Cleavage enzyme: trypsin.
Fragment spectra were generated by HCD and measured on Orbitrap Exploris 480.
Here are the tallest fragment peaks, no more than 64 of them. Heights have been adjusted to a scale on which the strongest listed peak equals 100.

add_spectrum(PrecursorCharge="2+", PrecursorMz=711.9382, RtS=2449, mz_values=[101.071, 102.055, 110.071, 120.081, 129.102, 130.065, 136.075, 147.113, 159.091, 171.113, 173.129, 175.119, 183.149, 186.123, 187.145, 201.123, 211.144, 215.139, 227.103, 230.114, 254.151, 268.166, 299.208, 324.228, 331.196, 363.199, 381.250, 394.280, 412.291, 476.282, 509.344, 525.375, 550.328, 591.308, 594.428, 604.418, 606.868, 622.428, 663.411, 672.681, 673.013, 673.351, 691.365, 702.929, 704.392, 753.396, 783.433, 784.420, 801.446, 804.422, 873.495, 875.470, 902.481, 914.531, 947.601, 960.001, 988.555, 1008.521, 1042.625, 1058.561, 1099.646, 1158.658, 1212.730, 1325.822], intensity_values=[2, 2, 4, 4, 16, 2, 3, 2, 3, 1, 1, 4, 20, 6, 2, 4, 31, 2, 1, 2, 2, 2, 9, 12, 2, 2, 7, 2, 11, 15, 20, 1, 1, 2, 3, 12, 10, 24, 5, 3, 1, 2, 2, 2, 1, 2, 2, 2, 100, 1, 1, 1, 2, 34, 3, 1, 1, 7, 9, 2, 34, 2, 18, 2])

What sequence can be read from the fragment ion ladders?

A neutral mass of 1421.862 Da follows from the precursor at m/z 711.9382 with charge 2+.

y ions in order from the C-terminus, measured from water plus a proton (19.018):
y1 175.119: +156.101 = R
y3 363.199: +188.080 = a gap consistent with G + M, or S + T
y4 476.282: +113.083 = L/I
y5 591.308: +115.026 = D
y6 704.392: +113.084 = L/I
y7 801.446: +97.054 = P
y8 914.531: +113.085 = L/I
y9 1042.625: +128.094 = K
y10 1099.646: +57.021 = G
y11 1212.730: +113.084 = L/I
y12 1325.822: +113.092 = L/I
From the last y ion up to MH+: 97.05 = P

The b series goes from the N-terminus, and its starting value is a proton (1.007):
b2 211.144: +210.137 = a gap consistent with L/I + P
b3 324.228: +113.084 = L/I
b4 381.250: +57.022 = G
b5 509.344: +128.094 = K
b6 622.428: +113.084 = L/I

Together the steps give PLLGKLPLDL<gap 188.080>R, with each open stretch written as its mass. Mass does not tell L from I, so L stands for either.

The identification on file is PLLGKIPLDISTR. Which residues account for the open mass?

ST weighs 188.080, for the gap of 188.080.
The whole peptide comes to 1421.861 Da, against 1421.862 measured.

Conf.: very strong
Ions assigned:
| m/z | ion |
|---|---|
| 801.446 | y7 |
| 1099.646 | y10 |
| 914.531 | y8 |
| 211.144 | b2 |
| 622.428 | b6 |
| 183.149 | a2 |
| 509.344 | b5 |
| 1212.730 | y11 |
| 476.282 | y4 |
| 604.418 | b6-H2O |
| 324.228 | b3 |
| 412.291 | internal-LLGK |
| 606.868 | y11²⁺ |
| 1042.625 | y9 |
| 299.208 | internal-LGK |
| 381.250 | b4 |
| 186.123 | internal-GK |
| 663.411 | y12²⁺ |
| 201.123 | internal-IS |
| 175.119 | y1 |
| 702.929 | prec-H2O²⁺ |
| 591.308 | y5 |
| 1325.822 | y12 |
| 783.433 | y7-H2O |
| 784.420 | y7-NH3 |
| 363.199 | y3 |
| 173.129 | internal-IS-CO |
| 550.328 | y10²⁺ |
| 704.392 | y6 |
| 171.113 | internal-LG |